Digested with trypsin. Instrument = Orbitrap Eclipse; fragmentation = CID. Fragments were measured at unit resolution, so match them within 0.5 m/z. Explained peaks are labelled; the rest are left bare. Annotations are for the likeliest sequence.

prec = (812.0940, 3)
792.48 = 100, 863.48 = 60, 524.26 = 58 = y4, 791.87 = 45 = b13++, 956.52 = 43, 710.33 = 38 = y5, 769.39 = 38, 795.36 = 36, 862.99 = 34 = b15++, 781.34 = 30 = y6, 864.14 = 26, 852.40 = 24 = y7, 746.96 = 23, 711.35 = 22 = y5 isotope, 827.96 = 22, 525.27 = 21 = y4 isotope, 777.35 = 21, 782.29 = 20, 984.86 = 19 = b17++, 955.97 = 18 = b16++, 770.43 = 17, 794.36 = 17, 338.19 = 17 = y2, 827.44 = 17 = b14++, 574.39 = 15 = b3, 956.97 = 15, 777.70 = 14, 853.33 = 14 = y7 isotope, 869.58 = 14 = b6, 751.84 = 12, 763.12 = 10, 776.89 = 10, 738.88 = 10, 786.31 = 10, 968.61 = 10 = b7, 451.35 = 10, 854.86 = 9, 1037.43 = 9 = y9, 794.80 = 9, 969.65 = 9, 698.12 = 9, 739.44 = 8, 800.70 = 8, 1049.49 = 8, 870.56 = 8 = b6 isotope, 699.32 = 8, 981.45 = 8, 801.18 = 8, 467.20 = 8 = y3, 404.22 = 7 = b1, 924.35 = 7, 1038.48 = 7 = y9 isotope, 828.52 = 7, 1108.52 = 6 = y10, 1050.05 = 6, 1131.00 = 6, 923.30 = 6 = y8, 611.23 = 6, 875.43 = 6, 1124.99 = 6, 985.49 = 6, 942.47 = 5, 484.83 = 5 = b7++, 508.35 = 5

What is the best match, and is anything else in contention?
[TMTpro]-VGLPVVVENDANAAAWGEYR
Probability: 99%

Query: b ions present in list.
b1, b3, b6, b7, b13, b14, b15, b16 and b17.